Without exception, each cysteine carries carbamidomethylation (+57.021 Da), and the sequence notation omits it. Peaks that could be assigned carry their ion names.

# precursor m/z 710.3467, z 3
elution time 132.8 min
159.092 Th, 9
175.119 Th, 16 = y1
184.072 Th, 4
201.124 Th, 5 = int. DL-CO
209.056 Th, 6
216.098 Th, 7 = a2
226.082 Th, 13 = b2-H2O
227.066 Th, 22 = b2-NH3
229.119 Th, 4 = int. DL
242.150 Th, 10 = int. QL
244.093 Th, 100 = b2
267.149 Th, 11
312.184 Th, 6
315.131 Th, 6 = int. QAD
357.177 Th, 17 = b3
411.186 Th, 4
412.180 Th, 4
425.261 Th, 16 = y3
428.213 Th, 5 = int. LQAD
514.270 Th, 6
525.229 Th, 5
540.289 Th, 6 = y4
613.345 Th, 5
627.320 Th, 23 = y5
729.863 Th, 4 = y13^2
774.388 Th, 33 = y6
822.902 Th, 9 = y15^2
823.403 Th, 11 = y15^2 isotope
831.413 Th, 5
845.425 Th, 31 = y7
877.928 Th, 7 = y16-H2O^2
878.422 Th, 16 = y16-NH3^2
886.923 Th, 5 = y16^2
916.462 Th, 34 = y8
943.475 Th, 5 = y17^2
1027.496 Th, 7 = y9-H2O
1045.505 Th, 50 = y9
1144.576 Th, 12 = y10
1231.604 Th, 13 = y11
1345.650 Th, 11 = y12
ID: DQLQADLNSVEAAFSDLHR
Match probability: 99%
Other candidates: n/a
Precursor error: -0.1 ppm; Intensity explained: 88%; Backbone bonds with an ion: 15 of 18; Species: Nematostella vectensis; Neutral mass: 2128.018 Da; Order not fixed by the main ion series: D1-Q2, A5-D6, L17-H18

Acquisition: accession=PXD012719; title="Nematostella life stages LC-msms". Organism of origin: Nematostella vectensis. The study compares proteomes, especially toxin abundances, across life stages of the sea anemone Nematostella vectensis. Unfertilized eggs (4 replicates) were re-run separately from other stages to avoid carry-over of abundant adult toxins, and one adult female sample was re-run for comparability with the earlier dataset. Digested with trypsin. Fragmentation: HCD; instrument: Q Exactive.